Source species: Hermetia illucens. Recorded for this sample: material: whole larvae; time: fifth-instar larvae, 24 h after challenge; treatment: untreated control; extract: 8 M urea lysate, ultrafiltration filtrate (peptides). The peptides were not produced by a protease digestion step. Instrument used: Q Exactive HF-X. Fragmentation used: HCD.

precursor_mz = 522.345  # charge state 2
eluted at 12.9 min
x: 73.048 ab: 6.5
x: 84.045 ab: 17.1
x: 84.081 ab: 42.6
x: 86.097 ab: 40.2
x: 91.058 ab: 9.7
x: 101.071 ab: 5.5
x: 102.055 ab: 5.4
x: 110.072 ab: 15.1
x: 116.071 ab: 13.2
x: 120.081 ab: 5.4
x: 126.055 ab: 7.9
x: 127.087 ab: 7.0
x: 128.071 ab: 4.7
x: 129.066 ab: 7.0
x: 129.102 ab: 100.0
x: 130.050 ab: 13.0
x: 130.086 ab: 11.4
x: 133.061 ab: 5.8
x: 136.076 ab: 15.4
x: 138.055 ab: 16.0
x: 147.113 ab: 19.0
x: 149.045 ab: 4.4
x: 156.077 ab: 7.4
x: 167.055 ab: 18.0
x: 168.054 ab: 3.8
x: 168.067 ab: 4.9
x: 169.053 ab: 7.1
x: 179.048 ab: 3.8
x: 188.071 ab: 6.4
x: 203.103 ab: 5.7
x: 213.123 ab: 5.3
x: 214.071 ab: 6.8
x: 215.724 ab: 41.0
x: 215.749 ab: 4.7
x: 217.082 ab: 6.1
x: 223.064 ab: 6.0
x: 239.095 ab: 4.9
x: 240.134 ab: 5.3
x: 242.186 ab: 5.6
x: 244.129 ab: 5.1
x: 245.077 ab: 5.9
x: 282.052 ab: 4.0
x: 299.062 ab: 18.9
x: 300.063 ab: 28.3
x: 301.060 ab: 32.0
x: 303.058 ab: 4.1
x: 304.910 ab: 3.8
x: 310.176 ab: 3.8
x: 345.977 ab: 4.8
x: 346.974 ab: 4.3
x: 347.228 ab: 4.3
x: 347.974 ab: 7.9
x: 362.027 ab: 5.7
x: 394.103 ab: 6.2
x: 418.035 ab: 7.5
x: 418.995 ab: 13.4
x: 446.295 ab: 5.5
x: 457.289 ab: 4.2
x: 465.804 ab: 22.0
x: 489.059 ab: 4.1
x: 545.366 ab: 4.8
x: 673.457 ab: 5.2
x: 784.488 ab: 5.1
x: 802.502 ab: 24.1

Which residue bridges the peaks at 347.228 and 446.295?
The spacing of 99.067 matches valine (V), whose residue mass is 99.068.

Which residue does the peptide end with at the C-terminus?
K, that is, lysine.

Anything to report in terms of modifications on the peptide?
Negative.

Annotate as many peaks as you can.
| m/z | ion |
|---|---|
| 147.113 | y1 +K |
| 347.228 | y3 +SL |
| 446.295 | y4 +V |
| 545.366 | y5 +V |
| 673.457 | y6 +K |
| 802.502 | y7 +E |
| 465.804 | y8^2 +K |
| 242.186 | b2 +IK |
| 784.488 | b7 |
| 129.102 | y1-H2O |
| 130.086 | y1-NH3 |
| 457.289 | y8-NH3^2 |
| 84.045 | imm. E-H2O |
| 84.081 | imm. K-NH3 |
| 86.097 | imm. L/I |
| 102.055 | imm. E |

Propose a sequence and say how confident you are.
IKEKVVSLK (confidence 0.99)

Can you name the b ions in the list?
b2 and b7.